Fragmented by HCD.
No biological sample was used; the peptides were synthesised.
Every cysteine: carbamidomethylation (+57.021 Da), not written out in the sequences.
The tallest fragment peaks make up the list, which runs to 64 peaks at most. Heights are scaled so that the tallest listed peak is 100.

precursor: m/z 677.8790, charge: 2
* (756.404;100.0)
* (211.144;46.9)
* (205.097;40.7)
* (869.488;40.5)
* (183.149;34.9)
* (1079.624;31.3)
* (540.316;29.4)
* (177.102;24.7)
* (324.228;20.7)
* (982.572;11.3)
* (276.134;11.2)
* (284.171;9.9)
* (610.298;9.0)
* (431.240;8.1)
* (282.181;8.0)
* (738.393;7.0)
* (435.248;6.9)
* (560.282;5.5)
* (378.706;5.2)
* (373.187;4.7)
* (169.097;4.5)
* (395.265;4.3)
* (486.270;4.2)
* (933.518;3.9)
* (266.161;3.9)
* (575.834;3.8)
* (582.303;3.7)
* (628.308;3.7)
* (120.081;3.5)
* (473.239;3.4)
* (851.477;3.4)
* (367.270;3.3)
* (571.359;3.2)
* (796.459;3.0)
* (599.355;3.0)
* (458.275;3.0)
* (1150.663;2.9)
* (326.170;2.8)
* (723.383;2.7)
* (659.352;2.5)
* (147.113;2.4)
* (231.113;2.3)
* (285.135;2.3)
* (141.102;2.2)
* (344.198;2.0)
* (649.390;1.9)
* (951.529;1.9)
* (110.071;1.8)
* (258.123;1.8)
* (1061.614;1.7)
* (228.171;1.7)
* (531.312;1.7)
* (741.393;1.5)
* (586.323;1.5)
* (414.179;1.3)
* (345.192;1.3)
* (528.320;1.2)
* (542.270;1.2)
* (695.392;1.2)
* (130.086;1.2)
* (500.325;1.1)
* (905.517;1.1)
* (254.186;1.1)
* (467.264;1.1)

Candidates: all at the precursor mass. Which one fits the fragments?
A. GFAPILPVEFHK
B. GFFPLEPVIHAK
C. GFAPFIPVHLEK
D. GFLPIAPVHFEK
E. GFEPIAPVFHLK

Option A, GFAPILPVEFHK. b and y ions matched to peaks: 19 for A, 4 for B, 9 for C, 12 for D and 4 for E.

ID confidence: very high, 99%
Annotation:
* 147.113 = y(1)
* 284.171 = y(2)
* 431.240 = y(3)
* 560.282 = y(4)
* 659.352 = y(5)
* 756.404 = y(6)
* 378.706 = y(6)++
* 869.488 = y(7)
* 435.248 = y(7)++
* 982.572 = y(8)
* 1079.624 = y(9)
* 540.316 = y(9)++
* 1150.663 = y(10)
* 575.834 = y(10)++
* 205.097 = b(2)
* 276.134 = b(3)
* 373.187 = b(4)
* 486.270 = b(5)
* 599.355 = b(6)
* 130.086 = y(1)-NH3
* 266.161 = y(2)-H2O
* 542.270 = y(4)-H2O
* 738.393 = y(6)-H2O
* 851.477 = y(7)-H2O
* 1061.614 = y(9)-H2O
* 531.312 = y(9)-H2O++
* 258.123 = b(3)-H2O
* 177.102 = a(2)
* 345.192 = a(4)
* 458.275 = a(5)
* 571.359 = a(6)
* 141.102 = int(AP-CO)
* 169.097 = int(AP)
* 183.149 = int(PI-CO)
* 211.144 = int(PI)
* 282.181 = int(API)
* 285.135 = int(FH)
* 324.228 = int(PIL)
* 326.170 = int(PVE)
* 395.265 = int(APIL)
* 414.179 = int(EFH)
* 473.239 = int(PVEF)
* 610.298 = int(PVEFH)
* 649.390 = int(PILPVE)
* 110.071 = immonium H
* 120.081 = immonium F